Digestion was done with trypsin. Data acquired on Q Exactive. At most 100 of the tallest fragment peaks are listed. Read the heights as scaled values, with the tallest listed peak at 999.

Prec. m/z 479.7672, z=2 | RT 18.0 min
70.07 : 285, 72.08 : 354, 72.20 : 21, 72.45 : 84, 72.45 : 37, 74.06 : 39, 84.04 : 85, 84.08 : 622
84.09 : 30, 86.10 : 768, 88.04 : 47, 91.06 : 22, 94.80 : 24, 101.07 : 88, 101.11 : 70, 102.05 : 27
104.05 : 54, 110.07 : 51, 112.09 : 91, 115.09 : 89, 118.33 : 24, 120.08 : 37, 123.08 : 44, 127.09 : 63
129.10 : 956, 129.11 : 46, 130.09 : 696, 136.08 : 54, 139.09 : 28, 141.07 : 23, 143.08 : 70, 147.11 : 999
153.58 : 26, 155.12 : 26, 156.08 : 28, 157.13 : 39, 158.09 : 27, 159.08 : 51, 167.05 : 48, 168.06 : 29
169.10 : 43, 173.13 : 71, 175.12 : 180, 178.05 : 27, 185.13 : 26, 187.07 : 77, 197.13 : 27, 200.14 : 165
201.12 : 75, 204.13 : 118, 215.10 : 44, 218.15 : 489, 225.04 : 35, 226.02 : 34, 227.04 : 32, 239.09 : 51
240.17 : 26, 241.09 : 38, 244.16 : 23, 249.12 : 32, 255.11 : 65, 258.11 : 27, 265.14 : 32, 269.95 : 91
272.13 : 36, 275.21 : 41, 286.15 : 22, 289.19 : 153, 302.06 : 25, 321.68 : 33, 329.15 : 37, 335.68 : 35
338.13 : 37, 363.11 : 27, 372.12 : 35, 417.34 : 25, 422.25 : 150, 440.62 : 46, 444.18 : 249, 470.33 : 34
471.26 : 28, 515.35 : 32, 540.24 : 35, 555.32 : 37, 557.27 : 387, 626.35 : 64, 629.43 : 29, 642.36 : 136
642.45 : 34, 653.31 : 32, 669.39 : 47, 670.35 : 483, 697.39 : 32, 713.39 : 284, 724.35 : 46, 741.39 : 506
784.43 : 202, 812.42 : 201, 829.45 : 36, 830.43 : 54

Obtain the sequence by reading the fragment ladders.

The precursor m/z of 479.7672 at charge 2+ translates to a neutral mass of 957.520 Da.

y ladder, starting at 19.018 for water plus a proton, read from the C-terminus:
y1 147.11: +128.09 = K
y2 218.15: +71.04 = A
y3 289.19: +71.04 = A
y5 515.35: +226.16 = tentatively L/I + L/I
Final y -> MH+: 443.18 = a gap, left open

Take a proton (1.007) as the start and read the b series from the N-terminus:
b2 272.13: +271.12 = a gap, perhaps D + R
b3 329.15: +57.02 = G
b4 444.18: +115.03 = D
b5 557.27: +113.09 = L/I
b6 670.35: +113.08 = L/I
b7 741.39: +71.04 = A
b8 812.42: +71.03 = A
Gap between the last b ion and the whole peptide (MH+, less water): 128.10 = K

Sequence with mass gaps: [271.12]GDLLAAK. L stands for leucine or isoleucine, which have the same mass.

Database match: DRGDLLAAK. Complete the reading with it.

The gap of 271.12 is DR, calculated 271.128.
The peptide's calculated mass is 957.524 Da.

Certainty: 99%
Peak identities: 84.08 [K-NH3 immonium], 86.10 [L/I immonium], 88.04 [a(1)], 101.11 [K immonium], 112.09 [R-NH3 immonium], 115.09 [int AA-CO], 129.10 [y(1)-H2O], 129.11 [R immonium], 130.09 [y(1)-NH3], 143.08 [int AA], 147.11 [y(1)], 157.13 [int LA-CO], 185.13 [int LA], 200.14 [y(2)-H2O], 201.12 [y(2)-NH3], 218.15 [y(2)], 255.11 [b(2)-NH3], 272.13 [b(2)], 289.19 [y(3)], 329.15 [b(3)], 335.68 [b(6)++], 422.25 [y(8)++], 444.18 [b(4)], 515.35 [y(5)], 540.24 [b(5)-NH3], 557.27 [b(5)], 642.36 [a(6)], 669.39 [y(7)-H2O], 670.35 [b(6)], 713.39 [a(7)], 724.35 [b(7)-NH3], 741.39 [b(7)], 784.43 [a(8)], 812.42 [b(8)]